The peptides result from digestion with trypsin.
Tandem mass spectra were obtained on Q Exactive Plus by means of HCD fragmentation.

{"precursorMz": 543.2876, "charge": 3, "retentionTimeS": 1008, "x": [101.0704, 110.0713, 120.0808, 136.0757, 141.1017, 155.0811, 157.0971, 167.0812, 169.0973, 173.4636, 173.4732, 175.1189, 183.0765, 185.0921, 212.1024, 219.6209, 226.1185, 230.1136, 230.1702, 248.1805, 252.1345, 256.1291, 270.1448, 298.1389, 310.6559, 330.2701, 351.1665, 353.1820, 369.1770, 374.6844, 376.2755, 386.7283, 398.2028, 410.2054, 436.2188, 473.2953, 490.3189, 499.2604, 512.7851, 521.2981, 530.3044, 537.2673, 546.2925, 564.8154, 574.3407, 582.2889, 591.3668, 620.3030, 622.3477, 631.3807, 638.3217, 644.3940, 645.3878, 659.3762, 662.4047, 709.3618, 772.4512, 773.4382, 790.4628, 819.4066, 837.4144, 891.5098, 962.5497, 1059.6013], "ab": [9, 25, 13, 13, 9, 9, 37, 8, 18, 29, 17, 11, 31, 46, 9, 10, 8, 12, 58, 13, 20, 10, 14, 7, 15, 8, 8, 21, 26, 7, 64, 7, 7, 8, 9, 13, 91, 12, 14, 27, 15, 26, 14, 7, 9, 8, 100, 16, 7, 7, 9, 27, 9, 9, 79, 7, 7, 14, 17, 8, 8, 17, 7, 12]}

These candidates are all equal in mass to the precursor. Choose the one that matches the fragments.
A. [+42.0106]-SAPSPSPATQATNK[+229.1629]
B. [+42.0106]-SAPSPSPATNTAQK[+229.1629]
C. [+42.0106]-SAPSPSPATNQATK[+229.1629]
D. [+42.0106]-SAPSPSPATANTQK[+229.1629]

Pick A, [+42.0106]-SAPSPSPATQATNK[+229.1629]. A count of matched b and y ions gives 11 for A, 8 for B, 8 for C and 8 for D.

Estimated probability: 0.99
Fragment assignments: y1+ 376.2755, y2+ 490.3189, y3+ 591.3668, y4+ 662.4047, y5+ 790.4628, y6+ 891.5098, y7+ 962.5497, y8+ 1059.6013, y8++ 530.3044, y10++ 622.3477, b3+ 298.1389, y2-NH3+ 473.2953, y3-NH3+ 574.3407, y4-H2O+ 644.3940, y5-H2O+ 772.4512, y5-NH3+ 773.4382, y5-H2O++ 386.7283, y8-H2O++ 521.2981, y9-H2O++ 564.8154, b2-H2O+ 183.0765, a3+ 270.1448, internal AP-CO 141.1017, internal PS-CO 157.0971, internal PS-H2O 167.0812, internal AP 169.0973, internal PS 185.0921, internal TQ-H2O 212.1024, internal TQ 230.1136, internal APS 256.1291, internal APSP 353.1820, internal PSPS 369.1770, internal PATQ 398.2028, internal PSPSPA 537.2673, internal PSPATQ 582.2889, immonium Q 101.0704, tag ion 230.1702